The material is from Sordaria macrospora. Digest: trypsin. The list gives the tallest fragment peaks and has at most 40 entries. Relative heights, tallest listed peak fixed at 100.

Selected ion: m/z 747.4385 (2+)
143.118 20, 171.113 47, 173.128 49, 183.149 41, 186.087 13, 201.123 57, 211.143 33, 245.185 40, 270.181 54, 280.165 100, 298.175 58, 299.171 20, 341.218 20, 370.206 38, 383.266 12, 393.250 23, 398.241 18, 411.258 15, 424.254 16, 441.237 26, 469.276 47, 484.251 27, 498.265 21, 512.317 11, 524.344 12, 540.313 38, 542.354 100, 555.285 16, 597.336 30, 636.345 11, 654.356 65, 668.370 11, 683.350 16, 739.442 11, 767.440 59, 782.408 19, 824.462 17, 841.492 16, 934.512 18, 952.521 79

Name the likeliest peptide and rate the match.
#1 AVVAGAAGGIGQPLSLL (0.99)

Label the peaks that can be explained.
internal-PLS-H2O 280.17, y5 542.35, b12 952.52, b9 654.36, b10 767.44, internal-PLS 298.18, internal-LS 201.12, b3 270.18, internal-LS-CO 173.13, b6 469.28, b2 171.11, internal-PL-CO 183.15, y2 245.19, b7 540.31, internal-PL 211.14, b8 597.34, a2 143.12, b4 341.22, internal-IGQ 299.17, b12-H2O 934.51, b5 398.24, b11 824.46, internal-PLSL 411.26, internal-GQ 186.09, y5-H2O 524.34, a10 739.44, b9-H2O 636.35, a7 512.32

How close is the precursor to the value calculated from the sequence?
The error is +0.7 ppm relative to the theoretical m/z of 747.4379.

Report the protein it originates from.
Malate dehydrogenase (SMACR_07106, A0A8S8ZPP0), residues 4 to 20.